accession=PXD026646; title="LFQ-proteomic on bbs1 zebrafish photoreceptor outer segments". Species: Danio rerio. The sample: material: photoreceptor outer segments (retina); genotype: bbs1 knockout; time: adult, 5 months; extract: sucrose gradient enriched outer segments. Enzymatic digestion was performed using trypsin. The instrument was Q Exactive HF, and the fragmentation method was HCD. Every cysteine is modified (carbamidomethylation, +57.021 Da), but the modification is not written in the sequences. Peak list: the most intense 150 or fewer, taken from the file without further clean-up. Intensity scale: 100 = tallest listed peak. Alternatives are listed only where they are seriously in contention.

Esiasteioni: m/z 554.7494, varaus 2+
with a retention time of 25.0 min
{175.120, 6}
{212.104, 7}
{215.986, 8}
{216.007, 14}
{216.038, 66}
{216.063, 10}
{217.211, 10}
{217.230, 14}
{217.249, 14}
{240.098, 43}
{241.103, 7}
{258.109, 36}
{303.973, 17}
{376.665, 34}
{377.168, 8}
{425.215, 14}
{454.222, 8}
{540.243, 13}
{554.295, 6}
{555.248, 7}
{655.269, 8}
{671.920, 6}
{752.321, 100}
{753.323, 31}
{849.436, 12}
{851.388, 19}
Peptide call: EQVPDDYSR
Estimated probability: 99%
Modified residues: none | Chemical formula: C46H69N13O19 | Precursor mass error: +0.9 ppm | Intensity explained: 62% | Source protein: Cyclin-Y-like protein 1 (ccnyl1, Q08CI4) | Protein positions: 153-161 | Neutral mass: 1107.484 Da | Stretches of unproven order: E1-Q2, Y7-S8
Fragment assignments: 752.321 = y6, 240.098 = b2-H2O, 258.109 = b2, 376.665 = y6++, 753.323 = y6 isotope, 851.388 = y7, 425.215 = y3, 540.243 = y4, 655.269 = y5, 377.168 = y6++ isotope, 241.103 = b2-H2O isotope, 175.120 = y1